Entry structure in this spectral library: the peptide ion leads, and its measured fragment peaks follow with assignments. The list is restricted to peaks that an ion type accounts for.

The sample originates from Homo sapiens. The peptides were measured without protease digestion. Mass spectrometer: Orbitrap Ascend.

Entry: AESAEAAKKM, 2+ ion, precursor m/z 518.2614
173.092  220 [a2]; 201.087  201 [b2]; 270.109  106 [b3-H2O]; 278.153  170 [y2]; 288.119  84 [b3]
341.146  66 [b4-H2O]; 477.287  72 [y4]; 482.743  64 [y9^2]; 509.253  118 [p-H2O^2]; 548.323  111 [y5]
677.366  124 [y6]; 835.434  1000 [y8]
Reliability: near certain, 99%

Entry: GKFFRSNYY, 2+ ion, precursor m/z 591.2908
120.081  110 [F immonium]; 136.076  175 [Y immonium]; 169.097  32 [b2-NH3]; 182.081  86 [y1]; 186.124  164 [b2]
333.192  44 [b3]; 345.144  37 [y2]; 582.292  23 [p-H2O^2]; 636.363  27 [b5]; 702.321  59 [y5]
820.406  35 [b7-NH3]; 837.438  154 [b7]; 849.391  281 [y6]; 972.506  350 [a8]; 979.426  35 [y7-NH3]
996.458  1000 [y7]; 1000.502  264 [b8]; 1181.577  712 [p]
Reliability: near certain, 99%

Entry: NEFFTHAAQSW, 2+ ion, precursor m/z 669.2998
110.071  162 [H immonium]; 120.081  729 [F immonium]; 159.092  435 [W immonium]; 205.097  752 [y1]; 216.098  666 [a2]
226.082  359 [b2-H2O]; 244.093  553 [b2]; 292.129  1000 [y2]; 391.162  451 [b3]; 402.177  131 [y3-H2O]
424.187  147 [b7^2]; 457.220  143 [internal FTHA]; 699.322  224 [y6]; 800.368  142 [y7]; 847.375  450 [b7]
890.415  200 [a8]; 901.382  195 [b8-NH3]; 918.410  723 [b8]; 947.436  180 [y8]; 1046.470  568 [b9]
1094.503  862 [y9]; 1115.494  256 [b10-H2O]; 1133.505  403 [b10]
Reliability: near certain, 99%

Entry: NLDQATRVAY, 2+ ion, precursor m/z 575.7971
136.076  157 [Y immonium]; 182.081  176 [y1]; 200.140  502 [a2]; 211.108  48 [b2-NH3]; 228.135  128 [b2]
253.118  74 [y2]; 343.162  44 [b3]; 449.741  22 [b8^2]; 508.288  42 [y4]; 609.336  161 [y5]
680.372  236 [y6]; 781.393  60 [b7-H2O]; 791.405  101 [y7-NH3]; 799.409  259 [b7]; 808.433  283 [y7]
870.478  99 [a8]; 898.475  118 [b8]; 905.451  21 [y8-H2O]; 906.438  42 [y8-NH3]; 923.459  1000 [y8]
969.508  146 [b9]
Reliability: near certain, 99%

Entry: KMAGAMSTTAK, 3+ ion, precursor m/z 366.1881
129.102  952 [y1-H2O]; 130.086  235 [y1-NH3]; 147.113  215 [y1]; 218.150  238 [y2]; 319.198  307 [y3]
388.201  202 [b4]; 420.245  245 [y4]; 459.238  813 [b5]; 507.277  1000 [y5]; 638.318  196 [y6]
Reliability: near certain, 99%

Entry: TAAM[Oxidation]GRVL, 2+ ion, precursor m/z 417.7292
132.102  22 [y1]; 145.097  577 [a2]; 173.092  177 [b2]; 226.119  37 [b3-H2O]; 231.171  16 [y2]
244.129  55 [b3]; 264.169  54 [y5-CH4SO^2]; 296.169  82 [y5^2]; 432.203  16 [internal AM[Oxidation]GR]; 444.293  444 [y4]
527.331  211 [y5-CH4SO]; 591.330  406 [y5]; 598.368  926 [y6-CH4SO]; 604.288  40 [b6]; 662.367  1000 [y6]
669.406  112 [y7-CH4SO]; 703.357  27 [b7]; 733.404  113 [y7]
Reliability: near certain, 99%